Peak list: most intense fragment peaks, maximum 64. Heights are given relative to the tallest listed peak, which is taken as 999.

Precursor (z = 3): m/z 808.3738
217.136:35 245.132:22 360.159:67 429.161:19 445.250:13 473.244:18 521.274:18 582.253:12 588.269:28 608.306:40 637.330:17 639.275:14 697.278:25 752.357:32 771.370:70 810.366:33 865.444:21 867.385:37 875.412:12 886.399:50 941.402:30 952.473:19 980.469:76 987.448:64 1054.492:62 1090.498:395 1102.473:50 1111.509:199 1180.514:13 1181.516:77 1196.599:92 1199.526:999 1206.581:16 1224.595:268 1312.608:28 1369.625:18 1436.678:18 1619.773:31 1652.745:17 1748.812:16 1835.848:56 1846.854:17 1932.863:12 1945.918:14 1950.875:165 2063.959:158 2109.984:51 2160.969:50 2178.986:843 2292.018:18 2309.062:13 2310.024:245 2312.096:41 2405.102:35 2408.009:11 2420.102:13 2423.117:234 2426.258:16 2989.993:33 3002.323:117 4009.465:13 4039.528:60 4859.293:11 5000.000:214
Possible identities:
* LMDLDSEHLGIPDTDYSC(+57.02)TIK	99%
Error: -1.5 ppm | Backbone bonds with an ion: 17 of 20 | Stretches of unproven order: C18-K21
What each peak is: 217.136 = a2+, 245.132 = b2+, 360.159 = b3+, 429.161 = internal-PDTD, 445.250 = a4+, 473.244 = b4+, 521.274 = y4+, 588.269 = b5+, 608.306 = y5+, 771.370 = y6+, 886.399 = y7+, 941.402 = b8+, 987.448 = y8+, 1054.492 = b9+, 1102.473 = y9+, 1111.509 = b10+, 1181.516 = y10-H2O+, 1196.599 = a11+, 1199.526 = y10+, 1206.581 = b11-H2O+, 1224.595 = b11+, 1312.608 = y11+, 1369.625 = y12+, 1436.678 = b13+, 1619.773 = y14+, 1652.745 = b15+, 1748.812 = y15+, 1835.848 = y16+, 1932.863 = y17-H2O+, 1950.875 = y17+, 2063.959 = y18+, 2160.969 = y19-H2O+, 2178.986 = y19+, 2292.018 = y20-H2O+, 2310.024 = y20+, 2423.117 = p+

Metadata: The material is from Adineta vaga. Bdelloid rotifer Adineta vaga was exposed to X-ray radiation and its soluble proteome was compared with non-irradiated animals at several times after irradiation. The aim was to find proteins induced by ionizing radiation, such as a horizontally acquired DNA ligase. The sample: material: whole animal soluble protein extract. Peptides were generated by digestion with trypsin. Measured on timsTOF Pro.